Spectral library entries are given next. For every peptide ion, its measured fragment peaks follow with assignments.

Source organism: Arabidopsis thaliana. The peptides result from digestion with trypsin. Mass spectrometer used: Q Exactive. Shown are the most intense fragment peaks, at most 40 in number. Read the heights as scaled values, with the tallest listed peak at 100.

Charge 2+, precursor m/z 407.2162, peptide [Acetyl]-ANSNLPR
120.082 (rel. 100);
129.103 (rel. 32);
130.087 (rel. 20);
131.082 (rel. 15);
133.043 (rel. 13);
136.076 (rel. 5);
147.114 (rel. 26);
157.062 (rel. 4);
159.077 (rel. 5);
172.072 (rel. 7);
174.089 (rel. 6) (int NS-CO);
175.120 (rel. 36) (y1+);
191.120 (rel. 29);
202.083 (rel. 15) (int NS);
228.099 (rel. 18) (b2+);
246.128 (rel. 7);
248.071 (rel. 5);
255.147 (rel. 28) (y2-NH3+);
272.173 (rel. 82) (y2+);
274.121 (rel. 5);
294.182 (rel. 16);
319.139 (rel. 5);
319.176 (rel. 15);
325.158 (rel. 5);
361.156 (rel. 6);
381.215 (rel. 28);
385.257 (rel. 38) (y3+);
482.275 (rel. 7) (y4-NH3+);
494.301 (rel. 18);
499.303 (rel. 42) (y4+);
586.334 (rel. 65) (y5+);
593.308 (rel. 31);
596.321 (rel. 30);
597.313 (rel. 6);
654.331 (rel. 8);
666.324 (rel. 20);
682.365 (rel. 7) (y6-H2O+);
683.351 (rel. 39) (y6-NH3+);
700.380 (rel. 39) (y6+);
741.364 (rel. 17)
Confidence: 99%

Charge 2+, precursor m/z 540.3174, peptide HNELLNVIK
120.082 (rel. 23);
129.103 (rel. 57) (y1-H2O+);
129.112 (rel. 6);
130.087 (rel. 40) (y1-NH3+);
136.077 (rel. 8);
147.114 (rel. 60) (y1+);
175.120 (rel. 21);
207.090 (rel. 10);
228.135 (rel. 6) (int LN);
232.432 (rel. 6);
235.082 (rel. 8) (b2-NH3+);
252.110 (rel. 39) (b2+);
254.163 (rel. 7);
260.199 (rel. 33) (y2+);
303.661 (rel. 7);
327.204 (rel. 5) (int LNV);
357.182 (rel. 9) (int NEL);
381.154 (rel. 13) (b3+);
424.228 (rel. 9);
425.723 (rel. 6);
455.733 (rel. 6);
473.312 (rel. 6) (y4+);
494.240 (rel. 28) (b4+);
529.350 (rel. 25);
562.782 (rel. 8);
584.314 (rel. 7);
607.323 (rel. 39) (b5+);
620.294 (rel. 23);
675.811 (rel. 7);
684.818 (rel. 29);
699.462 (rel. 12);
704.345 (rel. 9) (b6-NH3+);
721.367 (rel. 100) (b6+);
761.856 (rel. 27);
792.444 (rel. 10) (a7+);
803.405 (rel. 12) (b7-NH3+);
820.430 (rel. 59) (b7+);
827.517 (rel. 10);
828.521 (rel. 22) (y7+);
942.564 (rel. 23) (y8+)
Confidence: 99%

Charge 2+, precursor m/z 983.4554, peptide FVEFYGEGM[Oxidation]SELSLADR
120.082 (rel. 83) (immonium F);
129.103 (rel. 19);
136.076 (rel. 34) (immonium Y);
147.113 (rel. 12);
175.120 (rel. 45) (y1+);
186.125 (rel. 24);
219.150 (rel. 100) (a2+);
229.119 (rel. 13) (int VE);
247.145 (rel. 79) (b2+);
249.125 (rel. 19) (int EF-CO);
277.120 (rel. 22) (int EF);
283.144 (rel. 19) (int FY-CO);
290.148 (rel. 14) (y2+);
311.138 (rel. 15) (int FY);
361.185 (rel. 29) (y3+);
376.188 (rel. 77) (b3+);
422.169 (rel. 12);
440.182 (rel. 12) (int EFY);
474.270 (rel. 16) (y4+);
494.230 (rel. 12);
495.259 (rel. 11);
523.257 (rel. 17) (b4+);
561.302 (rel. 43) (y5+);
674.386 (rel. 29) (y6+);
803.437 (rel. 17) (y7+);
890.466 (rel. 32) (y8+);
1030.523 (rel. 47) (y10-CH4SO+);
1094.526 (rel. 41) (y10+);
1159.576 (rel. 17);
1160.554 (rel. 11);
1216.588 (rel. 83) (y12-CH4SO+);
1223.573 (rel. 16) (y11+);
1280.584 (rel. 76) (y12+);
1345.587 (rel. 11);
1379.652 (rel. 43) (y13-CH4SO+);
1443.652 (rel. 36) (y13+);
1526.734 (rel. 15);
1527.704 (rel. 16);
1590.704 (rel. 13) (y14+);
1655.739 (rel. 11)
Confidence: 99%

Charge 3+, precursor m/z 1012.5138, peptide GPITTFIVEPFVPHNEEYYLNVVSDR
120.082 (rel. 16) (immonium F);
127.088 (rel. 25) (a2+);
155.082 (rel. 50) (b2+);
175.120 (rel. 17) (y1+);
183.151 (rel. 20);
217.134 (rel. 9) (int PF-CO);
235.121 (rel. 18) (int PH);
240.172 (rel. 13) (a3+);
245.130 (rel. 27) (int PF);
268.167 (rel. 15) (b3+);
294.182 (rel. 14);
332.162 (rel. 10);
344.197 (rel. 20) (int PFV);
351.204 (rel. 11) (b4-H2O+);
369.216 (rel. 15) (b4+);
377.178 (rel. 13) (y3+);
452.255 (rel. 15) (b5-H2O+);
473.242 (rel. 10) (int VEPF);
572.310 (rel. 9);
599.316 (rel. 9) (b6-H2O+);
689.362 (rel. 12) (y6+);
819.384 (rel. 12) (y13++);
824.382 (rel. 13);
867.911 (rel. 60) (y14++);
917.946 (rel. 12);
965.516 (rel. 15) (y8+);
1039.508 (rel. 38) (y17++);
1095.019 (rel. 11) (y18-H2O++);
1095.522 (rel. 16) (y18-NH3++);
1128.568 (rel. 10) (y9+);
1153.565 (rel. 9) (y19++);
1210.102 (rel. 10) (y20++);
1257.622 (rel. 14) (y10+);
1283.639 (rel. 9) (y21++);
1385.174 (rel. 11);
1386.689 (rel. 13);
1500.692 (rel. 22) (y12+);
1637.749 (rel. 10) (y13+);
1734.824 (rel. 100) (y14+);
2077.970 (rel. 12)
Confidence: 99%